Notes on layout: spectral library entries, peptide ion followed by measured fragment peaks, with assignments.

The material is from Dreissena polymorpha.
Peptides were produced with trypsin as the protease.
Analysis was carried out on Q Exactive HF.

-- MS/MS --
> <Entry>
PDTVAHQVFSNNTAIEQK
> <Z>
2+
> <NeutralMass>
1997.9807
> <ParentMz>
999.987
m/z	int	annotation
138.055	265
147.113	300	y(1)
186.088	154
204.087	184
209.104	162	AH internal
213.087	315	b(2)
239.151	163
240.134	210
257.160	427	y(2)-H2O
258.144	682	y(2)-NH3
266.124	327	HQ internal
275.171	370	y(2)
296.125	249	b(3)-H2O
314.135	573	b(3)
316.126	207	SNN internal
333.156	329
337.159	223	AHQ internal
351.168	260
369.177	186
373.188	179
385.208	151	a(4)
386.203	836	y(3)-H2O
389.182	138
395.193	143	b(4)-H2O
399.164	207
404.214	431	y(3)
413.203	169	b(4)
417.177	508
436.229	179	VAHQ internal
456.247	212	a(5)
464.213	142
466.230	173	b(5)-H2O
468.185	372
480.213	139
484.242	235	b(5)
486.206	251
486.279	223
487.256	196
517.300	333	y(4)
551.254	195
556.257	153
557.235	582
558.288	130
574.263	188
575.255	186
588.340	246	y(5)
592.271	137
593.305	335	a(6)
621.298	559	b(6)
622.293	384
638.325	176
644.306	160
655.810	153	b(12)^2+
670.323	130
687.347	210
688.334	149
688.820	134
689.374	139	y(6)
697.326	327	b(13)-H2O^2+
705.354	147
706.339	168	b(13)^2+
731.342	201	b(7)-H2O
733.336	199	b(14)-NH3^2+
749.358	681	b(7)
803.424	170	y(7)
848.429	625	b(8)
917.457	196	y(8)
930.470	938
959.482	155
991.481	196	p-NH3^2+
994.465	1000
1004.502	317	y(9)
1065.506	388	b(10)-NH3
1066.493	238
1082.522	140	b(10)
1102.545	464
1112.563	145
1151.566	548	y(10)
1166.538	383
1167.564	233
1196.568	168	b(11)
1213.590	375
1230.614	238
1250.637	468	y(11)
1277.576	333
1294.597	307
1295.620	193
1310.615	135	b(12)
1343.686	255
1361.682	273	y(12)-NH3
1378.707	264	y(12)
1379.692	151
1407.694	225
1414.722	151
1464.692	148	b(14)-H2O
1482.713	247	b(14)
1515.773	281	y(13)
1586.802	187	y(14)
1595.773	205	b(15)
1724.836	207	b(16)
Confidence: good, 90%